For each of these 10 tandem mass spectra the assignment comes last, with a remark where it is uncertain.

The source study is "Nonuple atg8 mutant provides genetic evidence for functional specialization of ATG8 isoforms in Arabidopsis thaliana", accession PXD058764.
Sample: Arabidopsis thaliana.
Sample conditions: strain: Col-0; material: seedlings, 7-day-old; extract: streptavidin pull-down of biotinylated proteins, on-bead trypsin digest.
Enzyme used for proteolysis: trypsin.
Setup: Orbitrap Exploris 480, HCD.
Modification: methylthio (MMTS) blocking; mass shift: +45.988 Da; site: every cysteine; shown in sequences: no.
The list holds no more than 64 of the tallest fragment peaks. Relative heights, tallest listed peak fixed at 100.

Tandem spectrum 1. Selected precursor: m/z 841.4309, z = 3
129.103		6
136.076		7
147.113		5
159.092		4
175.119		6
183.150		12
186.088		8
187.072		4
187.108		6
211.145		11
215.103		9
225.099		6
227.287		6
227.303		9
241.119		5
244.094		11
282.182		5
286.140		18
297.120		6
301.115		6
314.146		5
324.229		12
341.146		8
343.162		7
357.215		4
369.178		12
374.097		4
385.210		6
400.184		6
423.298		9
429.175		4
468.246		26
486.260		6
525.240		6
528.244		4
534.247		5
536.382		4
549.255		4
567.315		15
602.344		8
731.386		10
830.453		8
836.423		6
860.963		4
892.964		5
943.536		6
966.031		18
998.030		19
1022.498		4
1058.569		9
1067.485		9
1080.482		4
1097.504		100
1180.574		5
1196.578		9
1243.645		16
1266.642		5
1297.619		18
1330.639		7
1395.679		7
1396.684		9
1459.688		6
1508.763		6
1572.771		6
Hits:
1. QVEHPVTEM[+15.9949]IVGQDLVEWQIR - leaning, 75%
2. QVEH[+15.9949]PVTEMIVGQDLVEWQIR - doubtful, 10%
3. other - doubtful, 15%
Too few site-determining ions to place the modification firmly.
Observed mass: 2521.271 Da
Fragment assignments for the first candidate:
159.09  Imm-W
175.12  y1
525.24  b9-H2O++
534.25  b9++
602.34  y4
731.39  y5
830.45  y6
943.54  y7
1058.57  y8
1067.49  b9
1180.57  b10
1243.65  y10

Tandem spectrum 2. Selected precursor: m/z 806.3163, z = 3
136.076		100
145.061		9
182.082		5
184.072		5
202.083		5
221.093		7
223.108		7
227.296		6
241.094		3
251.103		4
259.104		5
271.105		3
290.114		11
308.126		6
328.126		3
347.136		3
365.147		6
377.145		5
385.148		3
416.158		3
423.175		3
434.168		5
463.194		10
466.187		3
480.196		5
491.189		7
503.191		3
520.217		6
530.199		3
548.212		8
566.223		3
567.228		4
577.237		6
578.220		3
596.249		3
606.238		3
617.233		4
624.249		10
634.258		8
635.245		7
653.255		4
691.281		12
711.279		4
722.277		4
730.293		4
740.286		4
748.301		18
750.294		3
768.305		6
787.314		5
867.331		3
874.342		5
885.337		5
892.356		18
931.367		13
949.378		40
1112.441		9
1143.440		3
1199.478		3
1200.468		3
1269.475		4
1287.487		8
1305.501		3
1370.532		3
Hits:
1. GSYGSGGSSYGSGGGSYGSGGGGGGHGSY - confident, 99%
Theoretical neutral mass: 2415.9224 Da
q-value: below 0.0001
Observed mass: 2415.927 Da
Peptide ends: one end was not made by the enzyme
Fragment assignments:
136.08  Imm-Y
145.06  b2
182.08  y1
184.07  internal-GSG-H2O
202.08  internal-GSG
221.09  internal-YG
251.10  y2-H2O
259.10  internal-GSGG
290.11  b3-H2O
308.13  b3
347.14  b4-H2O
365.15  b4
434.17  b5-H2O
463.19  y4
466.19  y12-H2O++
491.19  b6-H2O
520.22  y5
548.21  b7-H2O
566.22  b7
577.24  y6
634.26  y7
635.25  b8-H2O
653.26  b8
691.28  y8
722.28  b9-H2O
730.29  y9-H2O
740.29  b9
748.30  y9
787.31  y10-H2O
874.34  y11-H2O
885.34  b10-H2O
892.36  y11
931.37  y12-H2O
949.38  y12
1112.44  y13
1143.44  b14-H2O
1199.48  y14
1200.47  b15-H2O
1287.49  b16-H2O
1305.50  b16
1370.53  y17

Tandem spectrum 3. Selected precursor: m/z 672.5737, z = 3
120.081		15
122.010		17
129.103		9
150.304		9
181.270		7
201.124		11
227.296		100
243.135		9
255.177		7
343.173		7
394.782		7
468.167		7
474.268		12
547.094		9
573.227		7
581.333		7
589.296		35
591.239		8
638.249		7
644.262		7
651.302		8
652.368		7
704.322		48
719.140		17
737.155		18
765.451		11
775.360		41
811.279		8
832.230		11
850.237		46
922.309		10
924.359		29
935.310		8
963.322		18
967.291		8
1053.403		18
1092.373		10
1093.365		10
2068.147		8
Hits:
1. ECCHGDLLECADDRADL - confident, 99%
Theoretical neutral mass: 2014.7021 Da
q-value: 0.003
Observed mass: 2014.699 Da
Peptide ends: one end was not made by the enzyme
Fragment assignments:
243.14  internal-LE
343.17  internal-DRA
474.27  y4
547.09  b4-H2O
589.30  y5
704.32  y6
719.14  b6-H2O
737.16  b6
775.36  y7
832.23  b7-H2O
850.24  b7
924.36  y8
963.32  b8
1053.40  y9
1092.37  b9

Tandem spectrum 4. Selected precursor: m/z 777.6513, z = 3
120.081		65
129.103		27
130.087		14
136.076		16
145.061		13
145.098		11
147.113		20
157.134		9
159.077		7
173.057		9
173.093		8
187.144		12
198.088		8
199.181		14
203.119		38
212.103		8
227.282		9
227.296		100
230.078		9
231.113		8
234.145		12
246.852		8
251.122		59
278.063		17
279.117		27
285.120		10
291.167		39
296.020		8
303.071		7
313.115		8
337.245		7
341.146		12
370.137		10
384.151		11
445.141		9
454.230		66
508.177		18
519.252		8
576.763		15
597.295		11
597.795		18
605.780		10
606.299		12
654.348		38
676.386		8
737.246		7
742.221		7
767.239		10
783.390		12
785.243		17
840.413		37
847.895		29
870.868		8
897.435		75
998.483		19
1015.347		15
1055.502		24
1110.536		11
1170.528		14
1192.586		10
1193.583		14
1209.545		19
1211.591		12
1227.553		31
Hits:
1. FMCQGGDFTAGN[+0.9840]GTGGESIYGSK - fairly confident, 90%
Theoretical neutral mass: 2329.9290 Da
Observed mass: 2329.932 Da
Fragment assignments:
120.08  Imm-F
129.10  y1-H2O
130.09  y1-NH3
136.08  Imm-Y
145.06  internal-GS
145.10  internal-TA-CO
147.11  y1
159.08  internal-GT
173.06  internal-GD
173.09  internal-TA
230.08  internal-GGD
234.15  y2
251.12  a2
278.06  internal-CQ
279.12  b2
291.17  y3
454.23  y4
519.25  y11-H2O++
576.76  y12-H2O++
654.35  y6
767.24  b7-H2O
783.39  y7
785.24  b7
840.41  y8
897.44  y9
998.48  y10
1015.35  b9-H2O
1055.50  y11
1170.53  y12
1209.55  y13-H2O
1227.55  y13

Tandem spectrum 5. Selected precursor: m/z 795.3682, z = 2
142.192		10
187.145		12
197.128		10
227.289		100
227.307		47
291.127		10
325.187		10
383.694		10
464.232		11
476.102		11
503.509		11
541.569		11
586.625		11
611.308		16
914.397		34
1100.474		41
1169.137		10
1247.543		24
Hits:
1. LTQFWGMDFTTDK - fairly confident, 90%
Theoretical neutral mass: 1588.7232 Da
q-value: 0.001
Observed mass: 1588.722 Da
Peptide ends: one end was not made by the enzyme
Fragment assignments:
187.15  a2
197.13  b2-H2O
325.19  b3-H2O
464.23  y4
611.31  y5
914.40  y8
1100.47  y9
1247.54  y10

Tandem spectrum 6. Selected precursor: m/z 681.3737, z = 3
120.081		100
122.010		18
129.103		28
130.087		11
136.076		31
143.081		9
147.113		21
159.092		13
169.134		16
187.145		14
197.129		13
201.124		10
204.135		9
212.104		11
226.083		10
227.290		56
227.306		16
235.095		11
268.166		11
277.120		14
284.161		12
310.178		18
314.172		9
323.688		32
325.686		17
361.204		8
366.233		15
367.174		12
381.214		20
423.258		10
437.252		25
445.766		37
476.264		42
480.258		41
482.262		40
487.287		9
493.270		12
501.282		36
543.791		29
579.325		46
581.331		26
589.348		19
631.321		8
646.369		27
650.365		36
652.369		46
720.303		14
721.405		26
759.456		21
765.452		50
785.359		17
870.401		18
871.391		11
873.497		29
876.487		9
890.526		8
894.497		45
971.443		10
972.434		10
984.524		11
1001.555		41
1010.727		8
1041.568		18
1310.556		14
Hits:
1. [+26.0157]-LGAAHLGLNQFELAVTAYK - leaning, 70%
2. other - doubtful, 30%
Observed mass: 2041.099 Da
Fragment assignments:
120.08  Imm-F
129.10  y1-H2O
130.09  y1-NH3
136.08  Imm-Y
143.08  internal-AA
147.11  y1
169.13  a2
197.13  b2
201.12  internal-VT
268.17  b3
277.12  internal-FE
310.18  y2
314.17  internal-ELA
323.69  b7++
381.21  y3
437.25  b9++
476.26  b5
482.26  y4
501.28  b10++
581.33  y5
589.35  b6
646.37  b7
652.37  y6
759.46  b8
765.45  y7
873.50  b9
876.49  y8-H2O
894.50  y8
984.52  b10-NH3
1001.56  b10
1041.57  y9

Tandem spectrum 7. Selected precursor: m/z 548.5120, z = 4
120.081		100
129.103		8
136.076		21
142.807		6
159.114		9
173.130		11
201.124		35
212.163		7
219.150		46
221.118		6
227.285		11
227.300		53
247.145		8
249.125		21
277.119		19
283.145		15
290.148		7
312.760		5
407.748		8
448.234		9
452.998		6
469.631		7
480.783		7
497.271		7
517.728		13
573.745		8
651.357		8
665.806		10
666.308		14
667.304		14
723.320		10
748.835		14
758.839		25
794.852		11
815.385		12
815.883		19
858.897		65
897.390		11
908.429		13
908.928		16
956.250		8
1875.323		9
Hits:
1. VFEVSLADLQGDEDNAYRK + a sodium ion in place of a proton (+21.982 Da) (site open) - tentative, 40%
2. other - tentative, 60%
Observed mass: 2190.019 Da
Fragment assignments:
120.08  Imm-F
129.10  y1-H2O
136.08  Imm-Y
173.13  internal-SL-CO
201.12  internal-SL
219.15  a2
247.15  b2
249.13  internal-FE-CO
277.12  internal-FE
651.36  y5
665.81  y11++
666.31  y11++ 13C
723.32  y12++
758.84  y13++
815.39  y14++
815.88  y14++ 13C
858.90  y15++
908.43  y16++
908.93  y16++ 13C

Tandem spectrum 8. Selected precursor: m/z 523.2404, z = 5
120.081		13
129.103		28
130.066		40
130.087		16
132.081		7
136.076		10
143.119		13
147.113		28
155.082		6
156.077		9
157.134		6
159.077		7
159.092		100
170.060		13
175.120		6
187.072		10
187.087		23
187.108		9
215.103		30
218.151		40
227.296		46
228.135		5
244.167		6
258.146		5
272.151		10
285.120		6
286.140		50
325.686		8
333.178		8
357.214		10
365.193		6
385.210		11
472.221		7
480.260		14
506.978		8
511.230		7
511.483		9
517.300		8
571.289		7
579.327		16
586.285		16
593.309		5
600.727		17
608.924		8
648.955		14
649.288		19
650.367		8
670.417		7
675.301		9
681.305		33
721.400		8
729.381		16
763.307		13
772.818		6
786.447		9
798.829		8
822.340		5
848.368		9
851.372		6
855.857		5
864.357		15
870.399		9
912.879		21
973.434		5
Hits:
1. VDAVWPGWGHASENPELPDALDAK + a calcium ion in place of two protons (+37.947 Da) (site open) - fairly confident, 90%
Observed mass: 2611.166 Da
Fragment assignments:
129.10  y1-H2O
130.09  y1-NH3
147.11  y1
155.08  internal-PG
159.08  internal-AS
159.09  Imm-W
187.07  internal-DA
187.11  a2
215.10  b2
218.15  y2
258.15  a3
286.14  b3
333.18  y3
357.21  a4
365.19  y7++
385.21  b4
472.22  internal-DAVW
517.30  y5
571.29  b5
648.96  y18+++
649.29  y18+++ 13C
675.30  y12++
681.31  y19+++
729.38  y7
772.82  b14++
851.37  y16++

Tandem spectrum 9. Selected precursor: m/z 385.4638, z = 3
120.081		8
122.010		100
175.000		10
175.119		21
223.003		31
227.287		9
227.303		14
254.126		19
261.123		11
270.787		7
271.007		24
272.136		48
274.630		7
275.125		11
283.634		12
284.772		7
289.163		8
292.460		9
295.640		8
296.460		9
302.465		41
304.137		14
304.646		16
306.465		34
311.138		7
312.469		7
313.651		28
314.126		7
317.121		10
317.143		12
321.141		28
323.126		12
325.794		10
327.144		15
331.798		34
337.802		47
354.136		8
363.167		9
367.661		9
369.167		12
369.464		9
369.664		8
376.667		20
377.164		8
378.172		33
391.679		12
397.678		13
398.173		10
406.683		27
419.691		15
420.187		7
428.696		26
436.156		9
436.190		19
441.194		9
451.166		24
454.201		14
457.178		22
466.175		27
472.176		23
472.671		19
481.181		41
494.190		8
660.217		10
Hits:
1. CCTESLVNR with a calcium ion in place of two protons (+37.947 Da); the site is not settled - fairly confident, 90%
Observed mass: 1153.370 Da
Fragment assignments:
122.01  a1
175.12  y1
271.01  a2
272.14  y2-NH3
289.16  y2
369.17  y6-H2O++
369.66  y6-NH3++
378.17  y6++
419.69  y7-H2O++
420.19  y7-NH3++
428.70  y7++
494.19  y8-H2O++

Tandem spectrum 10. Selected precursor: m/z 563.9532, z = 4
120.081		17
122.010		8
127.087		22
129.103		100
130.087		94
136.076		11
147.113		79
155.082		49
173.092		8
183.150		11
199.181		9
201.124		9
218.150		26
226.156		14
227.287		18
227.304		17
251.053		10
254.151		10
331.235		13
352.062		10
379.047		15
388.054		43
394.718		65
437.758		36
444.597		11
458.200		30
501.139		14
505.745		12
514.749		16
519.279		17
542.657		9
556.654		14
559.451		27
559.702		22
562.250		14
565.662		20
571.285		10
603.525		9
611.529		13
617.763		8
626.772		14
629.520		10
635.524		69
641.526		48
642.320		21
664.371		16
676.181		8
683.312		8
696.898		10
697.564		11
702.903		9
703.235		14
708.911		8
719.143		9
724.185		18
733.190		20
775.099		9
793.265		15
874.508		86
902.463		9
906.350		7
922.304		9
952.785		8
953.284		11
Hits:
1. ECCHGDLLECADDRADLAK, carrying a calcium ion in place of two protons (+37.947 Da) at an undetermined site - tentative, 40%
2. other - tentative, 60%
Observed mass: 2251.784 Da
Fragment assignments:
129.10  y1-H2O
130.09  y1-NH3
147.11  y1
201.12  y2-NH3
218.15  y2
331.24  y3
379.05  b6-H2O++
388.05  b6++
394.72  y7++
444.60  b7++
458.20  internal-ADDR
501.14  b8++
556.65  b9-H2O++
559.45  precursor-H2O++++
559.70  precursor-NH3++++
562.25  y10++
565.66  b9++
617.76  y11-H2O++
626.77  y11++
641.53  b16+++
683.31  y12++
702.90  b18+++
703.24  b18+++ 13C
724.19  b12-H2O++
733.19  b12++
775.10  b6
952.79  b16-H2O++
953.28  b16-H2O++ 13C